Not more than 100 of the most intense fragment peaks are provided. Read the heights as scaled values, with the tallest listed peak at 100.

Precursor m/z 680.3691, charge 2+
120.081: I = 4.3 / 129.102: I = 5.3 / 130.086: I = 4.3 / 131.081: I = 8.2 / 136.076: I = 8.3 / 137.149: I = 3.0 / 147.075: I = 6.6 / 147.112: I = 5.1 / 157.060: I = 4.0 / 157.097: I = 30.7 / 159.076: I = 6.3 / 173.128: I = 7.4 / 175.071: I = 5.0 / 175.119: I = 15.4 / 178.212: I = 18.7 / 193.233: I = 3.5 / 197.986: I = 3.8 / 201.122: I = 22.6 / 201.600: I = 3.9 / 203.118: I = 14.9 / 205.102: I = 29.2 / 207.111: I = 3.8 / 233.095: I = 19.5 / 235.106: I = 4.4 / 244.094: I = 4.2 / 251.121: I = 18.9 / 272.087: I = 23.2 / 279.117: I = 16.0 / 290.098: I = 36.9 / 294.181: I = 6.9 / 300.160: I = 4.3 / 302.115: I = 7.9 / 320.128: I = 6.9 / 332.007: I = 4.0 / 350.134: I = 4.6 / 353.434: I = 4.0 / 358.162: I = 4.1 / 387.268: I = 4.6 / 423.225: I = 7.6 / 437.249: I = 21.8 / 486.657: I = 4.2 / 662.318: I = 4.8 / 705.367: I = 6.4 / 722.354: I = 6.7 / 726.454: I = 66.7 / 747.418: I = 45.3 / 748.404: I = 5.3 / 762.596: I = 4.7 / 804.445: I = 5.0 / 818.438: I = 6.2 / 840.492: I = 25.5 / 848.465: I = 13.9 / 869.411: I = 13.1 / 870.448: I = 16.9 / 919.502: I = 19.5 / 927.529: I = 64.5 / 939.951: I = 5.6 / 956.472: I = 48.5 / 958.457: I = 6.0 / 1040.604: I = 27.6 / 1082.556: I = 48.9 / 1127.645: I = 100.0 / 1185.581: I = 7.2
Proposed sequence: TMSLSNPLEIVR (prob. 99%)
Mods: none
Calculated mass: 1358.7228 Da
Protein match: Uncharacterized protein LOC113505539 (LOC113505539, A0A7E5WUZ4)
Location: 128-139
Protein's organism: Trichoplusia ni
Observed mass: 1358.724 Da
Order taken from the database: T1-M2, P7-E9, I10-V11
Matched peaks: y1 at 175.119, a2 at 205.102, b2 at 233.095, b3-H2O at 302.115, b3 at 320.128, y3 at 387.268, y6 at 726.454, y7 at 840.492, y8 at 927.529, y9 at 1040.604, y10 at 1127.645

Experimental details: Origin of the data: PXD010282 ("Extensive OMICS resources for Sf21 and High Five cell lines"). Species listed for the study: Spodoptera frugiperda and Trichoplusia ni. Sample conditions: strain: High Five; material: cells; extract: tryptic peptides, high pH reversed-phase prefractionated; method: MaxQuant Andromeda peak list, HCD FTMS. Digested with trypsin. The software merged each recognised isotope cluster into one peak at charge 1.